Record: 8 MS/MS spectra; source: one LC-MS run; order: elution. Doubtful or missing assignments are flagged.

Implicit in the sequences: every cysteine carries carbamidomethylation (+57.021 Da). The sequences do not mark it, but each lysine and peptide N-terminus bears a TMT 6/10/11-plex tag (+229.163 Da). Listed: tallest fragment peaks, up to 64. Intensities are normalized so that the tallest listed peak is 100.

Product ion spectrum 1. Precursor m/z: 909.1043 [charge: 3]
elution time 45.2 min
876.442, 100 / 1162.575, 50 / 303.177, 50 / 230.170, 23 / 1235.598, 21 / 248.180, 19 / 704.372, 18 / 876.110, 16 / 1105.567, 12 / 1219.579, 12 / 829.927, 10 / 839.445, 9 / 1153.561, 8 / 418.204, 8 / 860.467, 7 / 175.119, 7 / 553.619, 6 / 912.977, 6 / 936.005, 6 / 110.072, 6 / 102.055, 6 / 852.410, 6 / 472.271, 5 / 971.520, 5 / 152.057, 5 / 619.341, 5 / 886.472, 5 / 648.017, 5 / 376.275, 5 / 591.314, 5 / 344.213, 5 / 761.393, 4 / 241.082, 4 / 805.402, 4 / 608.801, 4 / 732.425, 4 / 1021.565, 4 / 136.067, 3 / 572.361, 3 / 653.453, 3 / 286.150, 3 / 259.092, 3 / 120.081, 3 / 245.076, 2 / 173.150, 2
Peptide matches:
1. NQFLENEDTKFSLS[Phospho]DDQR as its M+1 isotope	0.60
2. NQFLENEDTKFS[Phospho]LSDDQR as its M+1 isotope	0.40
Localization is not certain.
Species: Homo sapiens | Measured neutral mass: 2724.291 Da (M+1 peak)
Labelled peaks (best match):
876.442, 100 parent-H3PO4 3+ M+1 / 1162.575, 50 b16-H3PO4 2+ / 303.177, 50 y2 / 230.170, 23 whole tag / 1235.598, 21 ? / 248.180, 19 ? / 704.372, 18 y10-H3PO4 2+ / 876.110, 16 parent-H3PO4 3+ / 1105.567, 12 ? / 1219.579, 12 b8 / 829.927, 10 ? / 839.445, 9 b10 2+ / 1153.561, 8 ? / 418.204, 8 y3 / 860.467, 7 ? / 175.119, 7 y1 / 553.619, 6 ? / 912.977, 6 b11 2+ / 936.005, 6 ? / 110.072, 6 ? / 102.055, 6 imm(E) / 852.410, 6 ? / 472.271, 5 b2 / 971.520, 5 ? / 152.057, 5 ? / 619.341, 5 b3 / 886.472, 5 ? / 648.017, 5 ? / 376.275, 5 ? / 591.314, 5 ? / 344.213, 5 b1 / 761.393, 4 ? / 241.082, 4 ? / 805.402, 4 ? / 608.801, 4 ? / 732.425, 4 b4 / 1021.565, 4 ? / 136.067, 3 ? / 572.361, 3 ? / 653.453, 3 ? / 286.150, 3 y2-NH3 / 259.092, 3 ? / 120.081, 3 imm(F) / 245.076, 2 int ED / 173.150, 2 ?

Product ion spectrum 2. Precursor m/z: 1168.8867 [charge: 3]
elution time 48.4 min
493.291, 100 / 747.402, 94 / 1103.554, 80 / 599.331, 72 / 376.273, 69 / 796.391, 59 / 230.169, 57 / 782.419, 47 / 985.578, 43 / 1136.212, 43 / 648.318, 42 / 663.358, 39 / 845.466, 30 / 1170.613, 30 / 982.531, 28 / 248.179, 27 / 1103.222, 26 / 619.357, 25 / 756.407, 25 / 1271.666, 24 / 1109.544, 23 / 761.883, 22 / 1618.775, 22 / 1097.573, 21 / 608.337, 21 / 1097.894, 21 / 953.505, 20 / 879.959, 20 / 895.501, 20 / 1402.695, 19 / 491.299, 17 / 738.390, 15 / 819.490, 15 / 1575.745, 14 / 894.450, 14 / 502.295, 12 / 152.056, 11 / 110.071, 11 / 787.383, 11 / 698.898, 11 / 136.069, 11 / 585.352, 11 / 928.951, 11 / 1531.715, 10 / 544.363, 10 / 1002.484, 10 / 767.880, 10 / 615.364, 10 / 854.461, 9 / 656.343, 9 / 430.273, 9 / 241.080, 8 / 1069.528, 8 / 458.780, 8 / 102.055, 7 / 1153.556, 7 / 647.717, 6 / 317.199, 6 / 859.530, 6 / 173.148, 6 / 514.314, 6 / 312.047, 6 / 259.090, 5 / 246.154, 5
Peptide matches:
1. SGKQGS[Phospho]PDQVS[Phospho]PVSEMTSTSLYQDK as its M+1 isotope	0.99
Theoretical neutral mass: 3502.6548 Da | Species: Homo sapiens | Measured neutral mass: 3503.638 Da (M+1 peak)
Labelled peaks:
493.291, 100 b6-H3PO4 2+ / 747.402, 94 ? / 1103.554, 80 ? / 599.331, 72 b8-H3PO4 2+ / 376.273, 69 y1 / 796.391, 59 b11-H3PO4 2+ / 230.169, 57 whole tag / 782.419, 47 y4 / 985.578, 43 b6-H3PO4 / 1136.212, 43 ? / 648.318, 42 b8 2+ / 663.358, 39 b9-H3PO4 2+ / 845.466, 30 ? / 1170.613, 30 y8 / 982.531, 28 y6 / 248.179, 27 ? / 1103.222, 26 ? / 619.357, 25 y3 / 756.407, 25 ? / 1271.666, 24 y9 / 1109.544, 23 ? / 761.883, 22 b10 2+ / 1618.775, 22 y12 / 1097.573, 21 ? / 608.337, 21 ? / 1097.894, 21 ? / 953.505, 20 ? / 879.959, 20 ? / 895.501, 20 y5 / 1402.695, 19 y10 / 491.299, 17 y2 / 738.390, 15 ? / 819.490, 15 ? / 1575.745, 14 ? / 894.450, 14 b13-H3PO4 2+ / 502.295, 12 ? / 152.056, 11 ? / 110.071, 11 ? / 787.383, 11 ? / 698.898, 11 ? / 136.069, 11 ? / 585.352, 11 ? / 928.951, 11 ? / 1531.715, 10 ? / 544.363, 10 ? / 1002.484, 10 b15-H3PO4 2+ / 767.880, 10 ? / 615.364, 10 ? / 854.461, 9 ? / 656.343, 9 ? / 430.273, 9 b4 2+ / 241.080, 8 ? / 1069.528, 8 ? / 458.780, 8 b5 2+ / 102.055, 7 imm(E) / 1153.556, 7 ? / 647.717, 6 ? / 317.199, 6 b1 / 859.530, 6 b4 / 173.148, 6 ? / 514.314, 6 ? / 312.047, 6 ? / 259.090, 5 ? / 246.154, 5 y2 2+

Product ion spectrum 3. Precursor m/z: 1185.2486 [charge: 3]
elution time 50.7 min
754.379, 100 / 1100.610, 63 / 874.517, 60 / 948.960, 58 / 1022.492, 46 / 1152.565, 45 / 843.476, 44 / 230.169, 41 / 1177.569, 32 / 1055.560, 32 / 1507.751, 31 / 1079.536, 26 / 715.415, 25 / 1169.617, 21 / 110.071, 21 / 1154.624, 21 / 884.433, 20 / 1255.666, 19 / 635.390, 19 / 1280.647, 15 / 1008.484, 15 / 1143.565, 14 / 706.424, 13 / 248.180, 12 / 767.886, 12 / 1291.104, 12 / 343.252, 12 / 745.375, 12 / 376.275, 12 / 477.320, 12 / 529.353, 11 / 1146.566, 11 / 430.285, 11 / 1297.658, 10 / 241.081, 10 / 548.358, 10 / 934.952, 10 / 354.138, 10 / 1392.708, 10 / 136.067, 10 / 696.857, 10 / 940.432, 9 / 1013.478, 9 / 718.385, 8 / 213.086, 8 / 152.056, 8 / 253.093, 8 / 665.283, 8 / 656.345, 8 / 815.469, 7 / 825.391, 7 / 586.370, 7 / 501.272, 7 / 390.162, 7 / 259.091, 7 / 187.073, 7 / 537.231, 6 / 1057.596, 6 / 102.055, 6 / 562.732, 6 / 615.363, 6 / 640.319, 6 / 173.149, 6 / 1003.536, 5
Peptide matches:
1. LSVGEQPDVTHDPYEFLQS[Phospho]PEPAASAKT as its M+2 isotope	0.90
2. LSVGEQPDVTHDPYEFLQ[Deamidated]S[Phospho]PEPAASAKT as its M+1 isotope	0.10
The extra dalton could be deamidation or an isotope peak.
Theoretical neutral mass: 3550.7275 Da | Species: Homo sapiens | Measured neutral mass: 3552.724 Da (M+2 peak)
Labelled peaks (best match):
754.379, 100 b12 2+ / 1100.610, 63 y9 / 874.517, 60 y7 / 948.960, 58 b15 2+ / 1022.492, 46 b16 2+ / 1152.565, 45 ? / 843.476, 44 b6 / 230.169, 41 whole tag / 1177.569, 32 b19-H3PO4 2+ / 1055.560, 32 b8 / 1507.751, 31 b12 / 1079.536, 26 ? / 715.415, 25 b5 / 1169.617, 21 y10-H3PO4 / 110.071, 21 imm(H) / 1154.624, 21 b9 / 884.433, 20 b14 2+ / 1255.666, 19 b10 / 635.390, 19 y4 / 1280.647, 15 ? / 1008.484, 15 ? / 1143.565, 14 ? / 706.424, 13 y5 / 248.180, 12 ? / 767.886, 12 ? / 1291.104, 12 ? / 343.252, 12 b1 / 745.375, 12 b12-H2O 2+ / 376.275, 12 ? / 477.320, 12 y2 / 529.353, 11 b3 / 1146.566, 11 ? / 430.285, 11 b2 / 1297.658, 10 ? / 241.081, 10 ? / 548.358, 10 y3 / 934.952, 10 ? / 354.138, 10 int THD / 1392.708, 10 b11 / 136.067, 10 ? / 696.857, 10 b11 2+ / 940.432, 9 b15-NH3 2+ / 1013.478, 9 b16-H2O 2+ / 718.385, 8 ? / 213.086, 8 int PD / 152.056, 8 ? / 253.093, 8 int HD / 665.283, 8 int PDVTHD / 656.345, 8 ? / 815.469, 7 ? / 825.391, 7 ? / 586.370, 7 b4 / 501.272, 7 ? / 390.162, 7 int PYE / 259.091, 7 ? / 187.073, 7 ? / 537.231, 6 int PYEF / 1057.596, 6 ? / 102.055, 6 y1-H2O / 562.732, 6 ? / 615.363, 6 ? / 640.319, 6 ? / 173.149, 6 ? / 1003.536, 5 ?

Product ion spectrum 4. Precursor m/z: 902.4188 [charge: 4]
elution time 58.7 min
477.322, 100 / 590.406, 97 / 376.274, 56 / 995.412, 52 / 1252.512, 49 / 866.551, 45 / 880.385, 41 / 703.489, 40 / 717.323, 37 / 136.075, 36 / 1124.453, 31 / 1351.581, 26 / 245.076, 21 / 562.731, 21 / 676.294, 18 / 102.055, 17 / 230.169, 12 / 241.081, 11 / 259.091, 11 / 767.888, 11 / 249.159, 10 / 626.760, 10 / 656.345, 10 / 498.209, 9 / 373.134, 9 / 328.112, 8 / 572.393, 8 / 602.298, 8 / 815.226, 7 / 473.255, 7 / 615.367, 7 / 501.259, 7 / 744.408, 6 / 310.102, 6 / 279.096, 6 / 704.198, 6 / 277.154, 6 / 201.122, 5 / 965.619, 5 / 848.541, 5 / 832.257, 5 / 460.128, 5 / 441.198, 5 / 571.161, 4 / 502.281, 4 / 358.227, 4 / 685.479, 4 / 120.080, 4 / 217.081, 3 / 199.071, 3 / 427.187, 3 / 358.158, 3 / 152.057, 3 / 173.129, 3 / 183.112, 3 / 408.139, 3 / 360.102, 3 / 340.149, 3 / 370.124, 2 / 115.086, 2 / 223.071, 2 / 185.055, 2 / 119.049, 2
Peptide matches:
1. QDEDYDEQVEESLQDEDDNDVYILTK as its M+1 isotope	0.80
2. QDEDYDEQVEESLQDEDDN[Deamidated]DVYILTK	0.15
The extra dalton could be deamidation or an isotope peak.
Species: Homo sapiens | Measured neutral mass: 3605.646 Da (M+1 peak)
Labelled peaks (best match):
477.322, 100 y2 / 590.406, 97 y3 / 376.274, 56 y1 / 995.412, 52 b6 / 1252.512, 49 b8 / 866.551, 45 y5 / 880.385, 41 b5 / 703.489, 40 y4 / 717.323, 37 b4 / 136.075, 36 imm(Y) / 1124.453, 31 b7 / 1351.581, 26 b9 / 245.076, 21 int DE / 562.731, 21 ? / 676.294, 18 ? / 102.055, 17 imm(E) / 230.169, 12 whole tag / 241.081, 11 int EE-H2O / 259.091, 11 int EE / 767.888, 11 ? / 249.159, 10 int YI-CO / 626.760, 10 ? / 656.345, 10 ? / 498.209, 9 ? / 373.134, 9 int DEQ / 328.112, 8 ? / 572.393, 8 y3-H2O / 602.298, 8 b3 / 815.226, 7 ? / 473.255, 7 b2 / 615.367, 7 ? / 501.259, 7 ? / 744.408, 6 ? / 310.102, 6 ? / 279.096, 6 int DY / 704.198, 6 ? / 277.154, 6 int YI / 201.122, 5 int SL / 965.619, 5 y6 / 848.541, 5 y5-H2O / 832.257, 5 ? / 460.128, 5 int DDND / 441.198, 5 ? / 571.161, 4 ? / 502.281, 4 ? / 358.227, 4 b1 / 685.479, 4 y4-H2O / 120.080, 4 ? / 217.081, 3 int ES / 199.071, 3 int ES-H2O / 427.187, 3 ? / 358.158, 3 int VEE / 152.057, 3 ? / 173.129, 3 int SL-CO / 183.112, 3 int SL-H2O / 408.139, 3 int EDY / 360.102, 3 int DED / 340.149, 3 int VEE-H2O / 370.124, 2 ? / 115.086, 2 ? / 223.071, 2 ? / 185.055, 2 ? / 119.049, 2 ?

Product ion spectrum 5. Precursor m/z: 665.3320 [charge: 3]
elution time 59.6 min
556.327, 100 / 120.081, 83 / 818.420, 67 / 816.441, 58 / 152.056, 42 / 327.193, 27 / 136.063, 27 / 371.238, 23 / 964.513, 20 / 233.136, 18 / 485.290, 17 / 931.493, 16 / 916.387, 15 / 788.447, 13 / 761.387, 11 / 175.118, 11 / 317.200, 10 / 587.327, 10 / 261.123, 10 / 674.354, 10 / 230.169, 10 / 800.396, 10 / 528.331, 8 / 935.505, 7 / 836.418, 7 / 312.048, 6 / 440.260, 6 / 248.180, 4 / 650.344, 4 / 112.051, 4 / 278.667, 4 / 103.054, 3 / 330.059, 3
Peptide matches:
1. SPAAPYFLGSSFS[Phospho]PVR as its M+2 isotope	0.98
Theoretical neutral mass: 1990.9757 Da | Species: Homo sapiens | Measured neutral mass: 1992.974 Da (M+2 peak)
Labelled peaks:
556.327, 100 b4 / 120.081, 83 imm(F) / 818.420, 67 y8-H3PO4 / 816.441, 58 b6 / 152.056, 42 ? / 327.193, 27 ? / 136.063, 27 ? / 371.238, 23 y3 / 964.513, 20 ? / 233.136, 18 ? / 485.290, 17 b3 / 931.493, 16 y9-H3PO4 / 916.387, 15 y8 / 788.447, 13 a6 / 761.387, 11 y7-H3PO4 / 175.118, 11 y1 / 317.200, 10 b1 / 587.327, 10 y5-H3PO4 / 261.123, 10 int PY / 674.354, 10 y6-H3PO4 / 230.169, 10 whole tag / 800.396, 10 ? / 528.331, 8 a4 / 935.505, 7 ? / 836.418, 7 ? / 312.048, 6 ? / 440.260, 6 y4-H3PO4 / 248.180, 4 ? / 650.344, 4 ? / 112.051, 4 ? / 278.667, 4 ? / 103.054, 3 ? / 330.059, 3 ?

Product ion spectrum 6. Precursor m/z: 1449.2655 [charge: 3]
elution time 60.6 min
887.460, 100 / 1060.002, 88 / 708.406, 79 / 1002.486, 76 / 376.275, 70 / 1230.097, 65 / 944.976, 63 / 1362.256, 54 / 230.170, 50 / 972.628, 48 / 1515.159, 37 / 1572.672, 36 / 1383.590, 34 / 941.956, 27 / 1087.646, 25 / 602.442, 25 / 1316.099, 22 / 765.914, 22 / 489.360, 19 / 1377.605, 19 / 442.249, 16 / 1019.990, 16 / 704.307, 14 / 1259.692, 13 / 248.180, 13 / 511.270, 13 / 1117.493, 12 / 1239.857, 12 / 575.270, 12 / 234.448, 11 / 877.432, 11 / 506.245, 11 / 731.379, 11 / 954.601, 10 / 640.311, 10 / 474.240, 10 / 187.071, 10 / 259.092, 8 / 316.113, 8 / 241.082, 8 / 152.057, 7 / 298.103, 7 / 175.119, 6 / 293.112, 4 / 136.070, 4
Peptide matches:
1. M[Oxidation]ES[Phospho]EGGADDS[Phospho]AEEGDLLDDDDNEDRGDDQLELIK as its M+1 isotope	0.90
Theoretical neutral mass: 4343.7715 Da | Species: Homo sapiens | Measured neutral mass: 4344.775 Da (M+1 peak)
Labelled peaks:
887.460, 100 y13 2+ / 1060.002, 88 y16 2+ / 708.406, 79 y10 2+ / 1002.486, 76 y15 2+ / 376.275, 70 y1 / 1230.097, 65 ? / 944.976, 63 y14 2+ / 1362.256, 54 ? / 230.170, 50 whole tag / 972.628, 48 y6 / 1515.159, 37 ? / 1572.672, 36 ? / 1383.590, 34 ? / 941.956, 27 ? / 1087.646, 25 y7 / 602.442, 25 y3 / 1316.099, 22 ? / 765.914, 22 y11 2+ / 489.360, 19 y2 / 1377.605, 19 ? / 442.249, 16 b2-CH4SO / 1019.990, 16 ? / 704.307, 14 b4-H3PO4 / 1259.692, 13 y9 / 248.180, 13 ? / 511.270, 13 ? / 1117.493, 12 ? / 1239.857, 12 ? / 575.270, 12 b3-H3PO4 / 234.448, 11 ? / 877.432, 11 ? / 506.245, 11 b2 / 731.379, 11 ? / 954.601, 10 ? / 640.311, 10 ? / 474.240, 10 ? / 187.071, 10 int EG / 259.092, 8 int EE / 316.113, 8 int EEG / 241.082, 8 int EE-H2O / 152.057, 7 ? / 298.103, 7 int EEG-H2O / 175.119, 6 ? / 293.112, 4 ? / 136.070, 4 ?

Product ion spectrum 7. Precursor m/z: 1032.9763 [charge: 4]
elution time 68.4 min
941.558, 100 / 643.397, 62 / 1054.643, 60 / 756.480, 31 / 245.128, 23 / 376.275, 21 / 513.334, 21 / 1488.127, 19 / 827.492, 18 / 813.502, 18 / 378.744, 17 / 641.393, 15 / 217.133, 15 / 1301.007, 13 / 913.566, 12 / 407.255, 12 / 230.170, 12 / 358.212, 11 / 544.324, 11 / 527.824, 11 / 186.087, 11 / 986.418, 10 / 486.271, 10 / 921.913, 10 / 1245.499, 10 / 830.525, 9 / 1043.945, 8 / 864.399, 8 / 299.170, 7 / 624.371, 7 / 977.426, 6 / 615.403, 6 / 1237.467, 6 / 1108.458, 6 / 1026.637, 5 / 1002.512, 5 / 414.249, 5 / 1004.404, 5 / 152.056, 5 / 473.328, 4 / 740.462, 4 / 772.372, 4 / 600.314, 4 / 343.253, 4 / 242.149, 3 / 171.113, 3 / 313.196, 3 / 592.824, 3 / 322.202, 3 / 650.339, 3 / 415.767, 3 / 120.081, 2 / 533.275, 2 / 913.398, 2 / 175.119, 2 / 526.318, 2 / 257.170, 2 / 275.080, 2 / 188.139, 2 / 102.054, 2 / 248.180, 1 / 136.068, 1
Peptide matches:
1. LGGSVLGQIPFLQNCEDEDS[Phospho]DEDDELDSVQHK as its M+2 isotope	0.85
2. LGGSVLGQIPFLQN[Deamidated]CEDEDS[Phospho]DEDDELDSVQHK as its M+1 isotope	0.10
The extra dalton could be deamidation or an isotope peak.
Theoretical neutral mass: 4125.8768 Da | Species: Homo sapiens | Measured neutral mass: 4127.876 Da (M+2 peak)
Labelled peaks (best match):
941.558, 100 b8 / 643.397, 62 b5 / 1054.643, 60 b9 / 756.480, 31 b6 / 245.128, 23 int PF / 376.275, 21 y1 / 513.334, 21 y2 / 1488.127, 19 y23-H3PO4 2+ / 827.492, 18 y5 / 813.502, 18 b7 / 378.744, 17 ? / 641.393, 15 y3 / 217.133, 15 int PF-CO / 1301.007, 13 ? / 913.566, 12 a8 / 407.255, 12 ? / 230.170, 12 whole tag / 358.212, 11 int IPF / 544.324, 11 b4 / 527.824, 11 ? / 186.087, 11 int GQ / 986.418, 10 ? / 486.271, 10 int QIPF / 921.913, 10 y14-H3PO4 2+ / 1245.499, 10 y19-H3PO4 2+ / 830.525, 9 ? / 1043.945, 8 y16-H3PO4 2+ / 864.399, 8 y13-H3PO4 2+ / 299.170, 7 int LGQ / 624.371, 7 y3-NH3 / 977.426, 6 ? / 615.403, 6 a5 / 1237.467, 6 y18 2+ / 1108.458, 6 y17-H3PO4 2+ / 1026.637, 5 ? / 1002.512, 5 ? / 414.249, 5 y5 2+ / 1004.404, 5 ? / 152.056, 5 ? / 473.328, 4 ? / 740.462, 4 y4 / 772.372, 4 y11 2+ / 600.314, 4 int PFLQN / 343.253, 4 b1 / 242.149, 3 int QI / 171.113, 3 int LG / 313.196, 3 ? / 592.824, 3 y8 2+ / 322.202, 3 ? / 650.339, 3 y9 2+ / 415.767, 3 ? / 120.081, 2 imm(F) / 533.275, 2 ? / 913.398, 2 ? / 175.119, 2 ? / 526.318, 2 b4-H2O / 257.170, 2 y2 2+ / 275.080, 2 int NC / 188.139, 2 ? / 102.054, 2 imm(E) / 248.180, 1 ? / 136.068, 1 ?

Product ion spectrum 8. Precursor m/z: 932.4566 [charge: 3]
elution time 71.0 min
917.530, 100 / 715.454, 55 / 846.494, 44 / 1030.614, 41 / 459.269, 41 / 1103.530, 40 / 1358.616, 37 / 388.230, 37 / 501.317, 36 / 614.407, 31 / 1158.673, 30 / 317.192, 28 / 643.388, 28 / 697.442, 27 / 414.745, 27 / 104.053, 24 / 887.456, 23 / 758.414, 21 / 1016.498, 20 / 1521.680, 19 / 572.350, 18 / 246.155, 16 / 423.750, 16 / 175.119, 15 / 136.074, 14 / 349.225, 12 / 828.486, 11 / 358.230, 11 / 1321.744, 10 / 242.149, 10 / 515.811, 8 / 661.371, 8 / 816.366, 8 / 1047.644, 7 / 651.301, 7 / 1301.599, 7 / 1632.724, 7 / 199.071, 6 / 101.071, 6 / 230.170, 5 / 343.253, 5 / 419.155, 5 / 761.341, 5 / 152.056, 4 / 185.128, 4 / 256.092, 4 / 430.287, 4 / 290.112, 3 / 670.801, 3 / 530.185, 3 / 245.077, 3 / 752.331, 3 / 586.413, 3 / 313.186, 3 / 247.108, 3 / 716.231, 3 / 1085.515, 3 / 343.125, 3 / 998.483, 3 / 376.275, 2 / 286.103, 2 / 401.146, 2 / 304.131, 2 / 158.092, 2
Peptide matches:
1. LSAITM[Oxidation]ALQYGS[Phospho]ESEEDAALAAAR as its M+2 isotope	0.95
Theoretical neutral mass: 2792.3142 Da | Species: Homo sapiens | Measured neutral mass: 2794.348 Da (M+2 peak)
Labelled peaks:
917.530, 100 ? / 715.454, 55 b5 / 846.494, 44 ? / 1030.614, 41 ? / 459.269, 41 ? / 1103.530, 40 y11 / 1358.616, 37 y14-H3PO4 / 388.230, 37 y4 / 501.317, 36 b3 / 614.407, 31 b4 / 1158.673, 30 ? / 317.192, 28 y3 / 643.388, 28 y7 / 697.442, 27 b5-H2O / 414.745, 27 ? / 104.053, 24 imm(M) / 887.456, 23 y9 / 758.414, 21 y8 / 1016.498, 20 y10 / 1521.680, 19 y15-H3PO4 / 572.350, 18 y6 / 246.155, 16 y2 / 423.750, 16 ? / 175.119, 15 y1 / 136.074, 14 imm(Y) / 349.225, 12 ? / 828.486, 11 ? / 358.230, 11 ? / 1321.744, 10 ? / 242.149, 10 int LQ / 515.811, 8 ? / 661.371, 8 ? / 816.366, 8 ? / 1047.644, 7 ? / 651.301, 7 y13-H3PO4 2+ / 1301.599, 7 y13-H3PO4 / 1632.724, 7 ? / 199.071, 6 ? / 101.071, 6 imm(Q) / 230.170, 5 whole tag / 343.253, 5 b1 / 419.155, 5 ? / 761.341, 5 y15-H3PO4 2+ / 152.056, 4 ? / 185.128, 4 int AI / 256.092, 4 ? / 430.287, 4 b2 / 290.112, 3 ? / 670.801, 3 ? / 530.185, 3 ? / 245.077, 3 int ED / 752.331, 3 ? / 586.413, 3 a4 / 313.186, 3 int ALQ / 247.108, 3 ? / 716.231, 3 ? / 1085.515, 3 y11-H2O / 343.125, 3 ? / 998.483, 3 y10-H2O / 376.275, 2 ? / 286.103, 2 ? / 401.146, 2 ? / 304.131, 2 ? / 158.092, 2 y1-NH3

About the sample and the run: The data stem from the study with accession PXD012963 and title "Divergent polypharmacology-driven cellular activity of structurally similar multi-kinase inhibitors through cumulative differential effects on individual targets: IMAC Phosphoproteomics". The sample material stems from Homo sapiens. The study compares two structurally related multi-kinase inhibitors, foretinib and cabozantinib, in lung cancer cells to explain their different anticancer activity. This dataset holds IMAC phosphoproteomics of H1155 cells treated with either drug or DMSO in duplicate, with all six samples combined in one TMT 6-plex pool and split into fractions. Recorded for this sample: strain: NCI-H1155; material: cells; health: lung cancer cell line; dose: 1 µM; time: 3 h; extract: IMAC phosphopeptide enrichment; tmt channels: DMSO vehicle, foretinib, cabozantinib (duplicates each). Cleavage enzyme: trypsin. What were the spectra measured on? Q Exactive.